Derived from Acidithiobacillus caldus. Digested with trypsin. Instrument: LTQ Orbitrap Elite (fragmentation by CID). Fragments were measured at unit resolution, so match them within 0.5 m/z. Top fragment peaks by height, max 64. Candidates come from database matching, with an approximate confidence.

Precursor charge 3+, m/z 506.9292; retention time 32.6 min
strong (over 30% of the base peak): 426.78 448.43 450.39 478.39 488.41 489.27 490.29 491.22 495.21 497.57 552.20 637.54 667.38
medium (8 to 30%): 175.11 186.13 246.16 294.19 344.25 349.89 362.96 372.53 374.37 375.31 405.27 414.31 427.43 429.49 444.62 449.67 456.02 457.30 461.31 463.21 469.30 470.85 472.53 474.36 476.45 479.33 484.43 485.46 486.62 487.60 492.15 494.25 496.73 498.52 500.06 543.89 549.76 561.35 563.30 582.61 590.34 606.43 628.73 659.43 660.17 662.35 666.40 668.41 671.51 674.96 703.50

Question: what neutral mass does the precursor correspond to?
Result 1517.766 Da; calc: (m/z − 1.00728) × 3.

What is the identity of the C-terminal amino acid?
Arginine, R.

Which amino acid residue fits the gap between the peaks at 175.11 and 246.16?
That is a gap of 71.05, so it matches alanine (A) (residue mass 71.04).

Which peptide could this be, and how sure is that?
LGHIVHAEVDSDAR
Match confidence: 99%
Not ruled out: nothing close

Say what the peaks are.
y1 175.11
y2 246.16
b8^2 429.49
y4 448.43
y12^3 450.39
y10^2 549.76
y5 563.30
y11^2 606.43
b12^2 637.54
y6 662.35
y12^2 674.96
y13^2 703.50

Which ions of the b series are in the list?
b8 and b12.